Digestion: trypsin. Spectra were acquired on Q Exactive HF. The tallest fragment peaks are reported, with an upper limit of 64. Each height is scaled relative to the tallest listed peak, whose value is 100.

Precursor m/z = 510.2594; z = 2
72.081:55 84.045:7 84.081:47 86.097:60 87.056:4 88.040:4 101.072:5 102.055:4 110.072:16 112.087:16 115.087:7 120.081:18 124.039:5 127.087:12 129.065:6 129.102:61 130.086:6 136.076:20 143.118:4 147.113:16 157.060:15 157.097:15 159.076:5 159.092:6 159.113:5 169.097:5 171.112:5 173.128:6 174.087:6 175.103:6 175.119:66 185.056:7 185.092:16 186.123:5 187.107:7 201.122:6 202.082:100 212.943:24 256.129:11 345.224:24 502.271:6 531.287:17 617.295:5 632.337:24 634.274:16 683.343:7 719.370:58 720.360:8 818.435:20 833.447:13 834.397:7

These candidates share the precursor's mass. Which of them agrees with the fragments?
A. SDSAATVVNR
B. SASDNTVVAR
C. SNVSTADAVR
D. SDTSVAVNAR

Final answer: C, SNVSTADAVR. Matched fragment ions of the b and y series: 1 for A, 3 for B, 7 for C and 1 for D.

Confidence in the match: 99%
Labelled peaks: 72.08 is immonium V; 87.06 is immonium N; 88.04 is immonium D; 112.09 is immonium R-NH3; 143.12 is internal AV-CO; 159.11 is internal VS-CO; 169.10 is internal VS-H2O; 171.11 is internal AV; 174.09 is a2; 175.12 is y1; 185.06 is b2-NH3; 187.11 is internal VS; 202.08 is b2; 345.22 is y3; 531.29 is y5; 632.34 is y6; 719.37 is y7; 818.44 is y8